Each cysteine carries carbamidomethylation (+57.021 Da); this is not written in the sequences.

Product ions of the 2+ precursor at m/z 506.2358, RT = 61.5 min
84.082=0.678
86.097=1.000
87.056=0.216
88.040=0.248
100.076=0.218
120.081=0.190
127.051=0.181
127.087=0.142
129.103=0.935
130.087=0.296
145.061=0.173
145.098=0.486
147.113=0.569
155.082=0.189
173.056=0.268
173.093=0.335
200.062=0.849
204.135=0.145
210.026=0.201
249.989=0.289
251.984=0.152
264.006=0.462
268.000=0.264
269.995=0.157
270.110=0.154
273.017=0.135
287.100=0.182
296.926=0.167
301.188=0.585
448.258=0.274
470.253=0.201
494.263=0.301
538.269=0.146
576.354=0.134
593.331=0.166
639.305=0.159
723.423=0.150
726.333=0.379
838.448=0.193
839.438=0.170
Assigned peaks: 86.097 -> imm L/I; 129.103 -> y1-H2O; 84.082 -> imm K-NH3; 147.113 -> y1; 726.333 -> y6; 130.087 -> y1-NH3; 173.056 -> b2; 88.040 -> imm D; 120.081 -> imm F; 145.061 -> a2; 639.305 -> y5
Matches:
1. GDLSETFDK | 0.99
Mods: none; Formula: C43H66N10O18; Calculated monoisotopic mass: 1010.4557 Da; Share of listed intensity explained: 40%; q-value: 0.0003; Order taken from the database: G1-D2, E5-D8
Probable co-eluting peptide: ATDFKFPGK (2+), giving 173.093 -> b2; 204.135 -> y2; 301.188 -> y3; 448.258 -> y4; 576.354 -> y5; 723.423 -> y6; 838.448 -> y7

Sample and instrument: enzyme=trypsin. Mass spectrometer: Q Exactive.